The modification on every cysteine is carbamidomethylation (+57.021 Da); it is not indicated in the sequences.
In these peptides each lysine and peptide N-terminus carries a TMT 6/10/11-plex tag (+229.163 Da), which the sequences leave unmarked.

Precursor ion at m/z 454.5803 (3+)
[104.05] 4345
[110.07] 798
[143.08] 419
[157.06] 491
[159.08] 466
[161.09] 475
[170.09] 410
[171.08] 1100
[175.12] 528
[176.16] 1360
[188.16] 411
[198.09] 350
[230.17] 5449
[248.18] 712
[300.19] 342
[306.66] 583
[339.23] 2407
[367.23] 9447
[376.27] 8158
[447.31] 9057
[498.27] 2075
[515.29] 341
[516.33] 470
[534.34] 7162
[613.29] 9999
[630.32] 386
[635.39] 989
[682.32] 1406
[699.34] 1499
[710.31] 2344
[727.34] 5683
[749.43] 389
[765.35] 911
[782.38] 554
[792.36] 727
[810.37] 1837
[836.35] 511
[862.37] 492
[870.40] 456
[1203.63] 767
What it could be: {"HMDNTSAK": 0.99}
Calculated monoisotopic mass: 1360.7175 Da
Mass error: +1.2 ppm
Share of listed intensity explained: 84%
Species: Nematostella vectensis
Measured neutral mass: 1360.719 Da
Order not fixed by the main ion series: none
Peak assignments: y1 376.27; y2 447.31; y3 534.34; y4 635.39; y5 749.43; b1 367.23; b2 498.27; b3 613.29; b4 727.34; y3-H2O 516.33; b4-NH3 710.31; b5-H2O 810.37; a1 339.23; a4 699.34; internal-SA 159.08; imm(M) 104.05; imm(H) 110.07; cleaved tag 230.17

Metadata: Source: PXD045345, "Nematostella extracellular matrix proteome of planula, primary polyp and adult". The sample originates from Nematostella vectensis. Experimental condition: material: decellularized mesoglea (extracellular matrix). Peptides were produced with trypsin as the protease. Mass spectrometer used: Q Exactive.